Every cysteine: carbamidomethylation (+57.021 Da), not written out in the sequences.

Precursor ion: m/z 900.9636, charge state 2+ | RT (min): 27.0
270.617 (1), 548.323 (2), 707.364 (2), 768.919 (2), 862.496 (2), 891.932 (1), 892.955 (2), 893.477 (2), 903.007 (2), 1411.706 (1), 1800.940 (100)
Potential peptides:
  LYIEQYEKDASKTGR - 0.60
Measured neutral mass: 1799.913 Da
Ion assignments:
- 548.323: y5
- 1411.706: y12

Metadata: Source species: Arabidopsis thaliana. Seedling proteins extracted in sucrose/Tris buffer, anti-GFP magnetic bead immunoprecipitation, DTT reduction, iodoacetamide alkylation, trypsin digestion; Easy-nLC 1200 coupled to timsTOF Pro LC-MS/MS. Sample conditions: material: seedlings; time: 10 days; extract: anti-GFP immunoprecipitation. The proteins were cleaved with trypsin. For these measurements the instrument was timsTOF Pro and fragmentation was done by CID.